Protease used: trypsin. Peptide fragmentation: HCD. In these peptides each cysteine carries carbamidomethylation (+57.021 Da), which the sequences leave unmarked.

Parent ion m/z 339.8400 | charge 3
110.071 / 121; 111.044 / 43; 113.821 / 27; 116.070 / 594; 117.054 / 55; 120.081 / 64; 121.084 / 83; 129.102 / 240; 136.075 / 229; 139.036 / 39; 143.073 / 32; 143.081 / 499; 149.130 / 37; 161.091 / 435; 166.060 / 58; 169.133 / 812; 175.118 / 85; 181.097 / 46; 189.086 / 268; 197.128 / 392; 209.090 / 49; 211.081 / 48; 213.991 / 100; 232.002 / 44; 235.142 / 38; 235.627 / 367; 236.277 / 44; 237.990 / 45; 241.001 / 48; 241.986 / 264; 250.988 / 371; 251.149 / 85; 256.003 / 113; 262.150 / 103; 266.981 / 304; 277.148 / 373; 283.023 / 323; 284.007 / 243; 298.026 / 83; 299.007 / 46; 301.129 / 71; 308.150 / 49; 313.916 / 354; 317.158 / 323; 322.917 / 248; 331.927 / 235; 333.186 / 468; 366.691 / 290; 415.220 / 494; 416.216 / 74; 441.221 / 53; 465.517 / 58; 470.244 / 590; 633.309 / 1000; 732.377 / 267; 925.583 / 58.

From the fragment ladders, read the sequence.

The neutral mass is 1016.498 Da for the 3+ precursor at m/z 339.8400.

Reading from the C-terminal end, the y series starts at water plus a proton (19.018):
y1 175.118: +156.100 = R
y2 262.150: +87.032 = S
y3 333.186: +71.036 = A
y4 470.244: +137.058 = H
y5 633.309: +163.065 = Y
y6 732.377: +99.068 = V
Subtracting the last y ion from MH+: 285.13 = a gap (could be E + R, or V + W, in either order)

Combined: [gap 285.13]VYHASR. These steps give only the mass of each gap.

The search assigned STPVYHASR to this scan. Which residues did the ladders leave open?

STP accounts for the 285.13 gap (calc. 285.132).
Total: 1016.504 Da calculated, 1016.498 Da from the precursor.

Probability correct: 99%
Labelled peaks: 110.071 (Imm-H) | 136.075 (Imm-Y) | 161.091 (a2) | 169.133 (int. PV-CO) | 175.118 (y1) | 189.086 (b2) | 197.128 (int. PV) | 235.627 (y4 2+) | 262.150 (y2) | 277.148 (y7 3+) | 301.129 (int. YH) | 308.150 (y5-H2O 2+) | 317.158 (y5 2+) | 333.186 (y3) | 366.691 (y6 2+) | 415.220 (y7 2+) | 470.244 (y4) | 633.309 (y5) | 732.377 (y6)